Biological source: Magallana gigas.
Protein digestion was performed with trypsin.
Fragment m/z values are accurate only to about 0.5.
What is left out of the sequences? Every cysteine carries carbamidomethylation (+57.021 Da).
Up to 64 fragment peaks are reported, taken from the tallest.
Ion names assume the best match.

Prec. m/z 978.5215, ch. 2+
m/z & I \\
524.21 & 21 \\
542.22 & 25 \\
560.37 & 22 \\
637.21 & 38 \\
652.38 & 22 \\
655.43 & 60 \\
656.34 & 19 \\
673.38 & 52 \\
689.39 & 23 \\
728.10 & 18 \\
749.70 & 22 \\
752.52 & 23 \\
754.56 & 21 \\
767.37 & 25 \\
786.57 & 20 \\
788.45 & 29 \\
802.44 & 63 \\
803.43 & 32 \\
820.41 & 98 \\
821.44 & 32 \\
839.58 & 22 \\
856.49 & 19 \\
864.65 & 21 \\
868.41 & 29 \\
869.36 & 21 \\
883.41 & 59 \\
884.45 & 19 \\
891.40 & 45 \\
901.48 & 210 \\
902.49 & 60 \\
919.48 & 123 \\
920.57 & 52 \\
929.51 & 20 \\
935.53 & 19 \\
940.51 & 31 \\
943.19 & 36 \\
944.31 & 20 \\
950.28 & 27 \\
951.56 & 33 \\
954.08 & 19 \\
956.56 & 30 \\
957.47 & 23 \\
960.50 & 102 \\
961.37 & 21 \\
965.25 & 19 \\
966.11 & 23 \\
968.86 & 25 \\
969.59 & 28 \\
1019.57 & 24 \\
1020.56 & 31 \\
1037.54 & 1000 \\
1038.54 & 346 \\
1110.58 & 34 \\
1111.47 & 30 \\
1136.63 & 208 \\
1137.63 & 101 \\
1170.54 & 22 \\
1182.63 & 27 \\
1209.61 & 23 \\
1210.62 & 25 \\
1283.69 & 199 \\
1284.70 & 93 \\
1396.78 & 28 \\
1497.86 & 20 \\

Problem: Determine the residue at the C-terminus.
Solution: That is lysine (K).

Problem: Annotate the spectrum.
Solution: 752.52: y6; 839.58: y7; 940.51: y8; 1037.54: y9; 1136.63: y10; 1283.69: y11; 1396.78: y12; 1497.86: y13; 673.38: b6; 820.41: b7; 919.48: b8; 1019.57: y9-H2O; 1020.56: y9-NH3; 542.22: b5-H2O; 655.43: b6-H2O; 802.44: b7-H2O; 901.48: b8-H2O; 969.59: prec-H2O++; 803.43: b7-H2O isotope; 902.49: b8-H2O isotope; 920.57: b8 isotope; 1038.54: y9 isotope; 1137.63: y10 isotope; 1284.70: y11 isotope

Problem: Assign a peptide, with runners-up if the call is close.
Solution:
#1 DLTETLFVPTSNQHLLK, probability 0.99